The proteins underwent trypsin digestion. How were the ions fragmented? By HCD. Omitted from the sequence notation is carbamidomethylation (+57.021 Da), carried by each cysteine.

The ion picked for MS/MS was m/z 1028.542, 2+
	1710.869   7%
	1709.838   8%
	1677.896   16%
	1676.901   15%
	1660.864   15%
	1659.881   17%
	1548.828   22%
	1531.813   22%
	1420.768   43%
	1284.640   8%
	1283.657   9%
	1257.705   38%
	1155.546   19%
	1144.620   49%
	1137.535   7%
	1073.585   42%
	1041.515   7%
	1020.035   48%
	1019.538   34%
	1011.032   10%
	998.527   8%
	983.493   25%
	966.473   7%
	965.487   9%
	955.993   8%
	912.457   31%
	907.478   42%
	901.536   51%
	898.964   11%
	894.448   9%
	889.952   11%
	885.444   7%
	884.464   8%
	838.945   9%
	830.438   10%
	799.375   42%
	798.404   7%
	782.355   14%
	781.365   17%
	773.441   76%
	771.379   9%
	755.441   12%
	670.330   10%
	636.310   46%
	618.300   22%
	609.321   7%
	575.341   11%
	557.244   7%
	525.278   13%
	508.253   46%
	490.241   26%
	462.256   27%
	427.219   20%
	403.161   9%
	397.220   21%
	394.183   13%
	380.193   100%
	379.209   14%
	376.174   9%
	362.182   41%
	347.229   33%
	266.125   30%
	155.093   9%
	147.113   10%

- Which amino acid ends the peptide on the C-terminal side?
  Lysine [K].

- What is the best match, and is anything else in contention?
  ELHQQYLAGDKPTLDSLK
Certainty: almost certain, 99%

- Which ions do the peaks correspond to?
  380.193: b3, 773.441: y7, 901.536: y8, 1144.620: y11, 1020.035: precursor-NH3^2, 636.310: b5, 508.253: b4, 1420.768: y13, 1073.585: y10, 907.478: y16^2, 799.375: b6, 362.182: b3-H2O, 1257.705: y12, 1019.538: precursor-H2O^2, 347.229: y3, 912.457: b7, 266.125: int HQ, 462.256: y4, 490.241: b4-H2O, 983.493: b8, 618.300: b5-H2O, 1548.828: y14, 1531.813: y14-NH3, 427.219: int PTLD, 1155.546: b10, 781.365: b6-H2O, 1677.896: y15 13C, 1676.901: y15, 379.209: int LHQ, 782.355: b6-NH3, 394.183: int HQQ, 575.341: y5, 898.964: y16-NH3^2, 830.438: y15-NH3^2, 147.113: y1, 965.487: b8-H2O, 838.945: y15^2, 771.379: a6, 894.448: b7-H2O, 884.464: a7, 1709.838: b15, 1137.535: b10-H2O, 966.473: b8-NH3, 557.244: int HQQY